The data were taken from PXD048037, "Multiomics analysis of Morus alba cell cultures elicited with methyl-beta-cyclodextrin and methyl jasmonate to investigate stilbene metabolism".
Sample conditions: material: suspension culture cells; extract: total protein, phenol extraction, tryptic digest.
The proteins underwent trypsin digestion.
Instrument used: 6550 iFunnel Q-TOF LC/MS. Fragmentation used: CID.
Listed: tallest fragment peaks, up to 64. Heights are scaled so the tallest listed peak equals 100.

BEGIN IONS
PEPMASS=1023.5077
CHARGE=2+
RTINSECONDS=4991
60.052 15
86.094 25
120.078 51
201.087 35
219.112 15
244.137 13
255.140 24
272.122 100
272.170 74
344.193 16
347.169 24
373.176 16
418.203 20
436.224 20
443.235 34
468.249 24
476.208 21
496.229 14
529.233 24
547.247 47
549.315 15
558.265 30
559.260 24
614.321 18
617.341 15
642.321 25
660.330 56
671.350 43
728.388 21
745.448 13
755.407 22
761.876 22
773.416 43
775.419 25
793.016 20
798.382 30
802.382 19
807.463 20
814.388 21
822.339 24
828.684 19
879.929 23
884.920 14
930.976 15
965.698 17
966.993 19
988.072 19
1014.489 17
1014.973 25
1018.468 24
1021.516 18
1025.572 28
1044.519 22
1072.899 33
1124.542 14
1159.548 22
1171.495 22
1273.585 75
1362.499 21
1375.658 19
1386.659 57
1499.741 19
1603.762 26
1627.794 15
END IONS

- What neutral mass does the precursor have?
  2045.001 Da, the result of (m/z minus 1.00728) times 2.

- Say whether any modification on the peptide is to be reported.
  Modifications to report: none.

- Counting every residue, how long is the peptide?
  Number of residues: 18.

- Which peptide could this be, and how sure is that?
  EAAFQIINDELMLDGNPR
Confidence in the match: high, 99%
Could also be: nothing close

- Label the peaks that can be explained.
  272.170 [y_2] | 443.235 [y_4] | 558.265 [y_5] | 671.350 [y_6] | 802.382 [y_7] | 1044.519 [y_9] | 1159.548 [y_10] | 1273.585 [y_11] | 1386.659 [y_12] | 1499.741 [y_13] | 1627.794 [y_14] | 201.087 [b_2] | 272.122 [b_3] | 547.247 [b_5] | 660.330 [b_6] | 773.416 [b_7] | 1375.658 [b_12] | 1603.762 [b_14] | 529.233 [b_5-18] | 642.321 [b_6-18] | 755.407 [b_7-18] | 1014.489 [p-18^2+] | 1014.973 [p-17^2+] | 219.112 [int(AF)] | 347.169 [int(AFQ)] | 86.094 [Imm-L/I] | 120.078 [Imm-F]

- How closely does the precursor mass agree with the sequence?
  Theoretical m/z = 1023.5017, thus error = +5.9 ppm.

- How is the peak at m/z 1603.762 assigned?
  Identity of m/z 1603.762: b_14 - the first 14 residues (EAAFQIINDELMLD), charge 1+.